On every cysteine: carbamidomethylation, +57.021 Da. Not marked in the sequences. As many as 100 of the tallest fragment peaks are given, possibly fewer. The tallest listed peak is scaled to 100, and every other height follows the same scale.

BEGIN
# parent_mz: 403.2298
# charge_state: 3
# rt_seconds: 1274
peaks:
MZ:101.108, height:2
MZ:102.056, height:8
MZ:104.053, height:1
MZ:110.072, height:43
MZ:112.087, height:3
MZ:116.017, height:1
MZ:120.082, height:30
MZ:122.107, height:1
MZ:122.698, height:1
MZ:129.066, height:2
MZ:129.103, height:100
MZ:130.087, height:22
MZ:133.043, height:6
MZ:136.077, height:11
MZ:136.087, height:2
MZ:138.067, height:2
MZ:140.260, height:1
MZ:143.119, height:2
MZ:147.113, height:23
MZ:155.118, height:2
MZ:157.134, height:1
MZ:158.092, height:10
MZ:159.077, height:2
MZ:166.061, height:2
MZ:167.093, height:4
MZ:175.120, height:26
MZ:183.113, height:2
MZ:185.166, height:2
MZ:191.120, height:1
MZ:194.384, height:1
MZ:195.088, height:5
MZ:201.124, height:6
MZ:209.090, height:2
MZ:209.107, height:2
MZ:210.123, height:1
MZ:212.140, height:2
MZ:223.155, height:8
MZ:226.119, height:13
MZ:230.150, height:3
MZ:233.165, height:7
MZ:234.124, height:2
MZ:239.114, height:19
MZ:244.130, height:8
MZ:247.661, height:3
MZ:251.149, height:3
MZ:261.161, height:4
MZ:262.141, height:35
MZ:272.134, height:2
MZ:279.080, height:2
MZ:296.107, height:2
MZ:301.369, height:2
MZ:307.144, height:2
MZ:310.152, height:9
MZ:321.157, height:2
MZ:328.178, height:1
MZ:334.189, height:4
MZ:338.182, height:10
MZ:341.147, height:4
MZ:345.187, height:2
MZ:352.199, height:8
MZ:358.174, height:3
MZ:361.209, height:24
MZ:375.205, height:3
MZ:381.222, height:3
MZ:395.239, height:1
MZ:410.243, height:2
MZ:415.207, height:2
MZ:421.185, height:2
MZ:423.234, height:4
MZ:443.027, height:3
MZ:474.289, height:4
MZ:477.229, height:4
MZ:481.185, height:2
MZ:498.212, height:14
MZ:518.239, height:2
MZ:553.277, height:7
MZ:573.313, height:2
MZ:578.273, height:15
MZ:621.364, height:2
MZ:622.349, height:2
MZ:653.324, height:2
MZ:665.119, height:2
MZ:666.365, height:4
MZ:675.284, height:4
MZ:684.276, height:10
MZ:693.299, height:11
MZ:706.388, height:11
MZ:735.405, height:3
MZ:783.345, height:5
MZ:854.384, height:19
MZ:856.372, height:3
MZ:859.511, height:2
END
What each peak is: 129.103: y1-H2O, 262.141: y2, 120.082: F immonium, 361.209: y3, 147.113: y1, 130.087: y1-NH3, 244.130: y2-H2O, 474.289: y4, 735.405: y6, 375.205: NFI internal, 358.174: DKN internal, 230.150: b2, 621.364: y5, 212.140: b2-H2O, 101.108: K immonium
Match: TKDKNFIVDK
P(correct): 0.99
Calculated monoisotopic mass: 1206.6608 Da; Error: +5.6 ppm
Probable second peptide in the scan: ITHAVGECYR (3+), giving 175.120: y1, 338.182: y2, 352.199: b3, 423.234: b4, 498.212: y3, 684.276: y5, 783.345: y6, 854.384: y7

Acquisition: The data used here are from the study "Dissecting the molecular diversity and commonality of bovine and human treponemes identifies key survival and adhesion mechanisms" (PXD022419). Experimental condition: material: cell pellet. Protease used: trypsin. Recorded on Q Exactive.